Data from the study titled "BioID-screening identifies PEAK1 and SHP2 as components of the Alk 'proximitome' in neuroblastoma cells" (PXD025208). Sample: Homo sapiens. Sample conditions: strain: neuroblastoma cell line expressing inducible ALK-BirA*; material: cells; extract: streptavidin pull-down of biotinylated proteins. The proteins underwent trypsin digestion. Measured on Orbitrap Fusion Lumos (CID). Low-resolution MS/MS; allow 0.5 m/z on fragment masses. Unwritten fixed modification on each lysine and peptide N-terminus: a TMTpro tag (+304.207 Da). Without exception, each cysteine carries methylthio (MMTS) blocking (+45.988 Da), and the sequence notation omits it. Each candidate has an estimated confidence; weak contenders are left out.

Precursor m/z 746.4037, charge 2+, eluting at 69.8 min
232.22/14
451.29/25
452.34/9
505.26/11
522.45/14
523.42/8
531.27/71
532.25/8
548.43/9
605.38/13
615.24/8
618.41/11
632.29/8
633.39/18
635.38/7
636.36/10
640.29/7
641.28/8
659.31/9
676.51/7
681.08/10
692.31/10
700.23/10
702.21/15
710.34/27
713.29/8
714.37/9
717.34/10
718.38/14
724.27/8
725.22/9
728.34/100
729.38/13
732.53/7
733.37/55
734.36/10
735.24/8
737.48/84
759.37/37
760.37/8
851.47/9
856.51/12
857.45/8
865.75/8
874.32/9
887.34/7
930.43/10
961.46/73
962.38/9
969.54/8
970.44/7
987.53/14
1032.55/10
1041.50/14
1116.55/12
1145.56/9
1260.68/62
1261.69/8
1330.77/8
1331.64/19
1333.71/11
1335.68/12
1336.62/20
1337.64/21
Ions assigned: 737.48 is precursor-H2O++, 961.46 is b6+, 531.27 is y5+, 1260.68 is b9+, 733.37 is b4+, 759.37 is y7+, 987.53 is y9+, 232.22 is y2+, 1116.55 is y10+, 618.41 is b3+, 505.26 is b2+, 734.36 is b4+ isotope, 1032.55 is b7+, 962.38 is b6+ isotope, 874.32 is y8+, 1145.56 is b8+, 760.37 is y7+ isotope, 969.54 is y9-H2O+, 1261.69 is b9+ isotope, 532.25 is y5+ isotope
Call: AELDIDALN(+0.98)GR
Confidence: 99%
PTMs: deamidation on N9
Formula: C57[13C]7H107N15[15N]2O23
Theoretical neutral mass: 1490.7901 Da
Precursor mass error: +1.8 ppm
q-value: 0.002
Neutral mass: 1490.793 Da
Order not shown by the fragments: I5-D6, G10-R11